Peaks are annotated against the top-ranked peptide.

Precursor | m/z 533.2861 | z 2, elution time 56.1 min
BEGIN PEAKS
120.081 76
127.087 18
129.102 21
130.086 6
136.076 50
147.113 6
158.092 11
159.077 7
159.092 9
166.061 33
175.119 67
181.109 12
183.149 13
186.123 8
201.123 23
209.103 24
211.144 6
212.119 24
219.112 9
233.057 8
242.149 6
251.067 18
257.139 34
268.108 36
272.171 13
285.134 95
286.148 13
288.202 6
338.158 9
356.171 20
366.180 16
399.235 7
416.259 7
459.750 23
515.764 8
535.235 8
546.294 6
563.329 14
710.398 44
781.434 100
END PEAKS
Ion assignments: y1 +R 175.12, y3 +LQ 416.26, y4 +F 563.33, y5 +F 710.40, y6 +A 781.43, y7++ +H 459.75, b2 +FH 285.13, b3 +A 356.17, y1-NH3 158.09, y2-NH3 286.15, y3-NH3 399.24, b3-H2O 338.16, a2 257.14, HA-CO internal 181.11, HA internal 209.10, AF internal 219.11, LQ internal 242.15, AFF internal 366.18, imm. F 120.08
Proposed sequence: FHAFFLQR
Reliability: 0.99
Explained intensity: 64%
Protein: 3'(2'),5'-bisphosphate nucleotidase 1 (PTSG_10229, F2UQP2)
Location: 252-259
Organism: Salpingoeca rosetta
Order taken from the database: L6-Q7

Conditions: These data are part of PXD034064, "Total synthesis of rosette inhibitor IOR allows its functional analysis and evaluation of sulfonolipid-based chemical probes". enzyme=trypsin.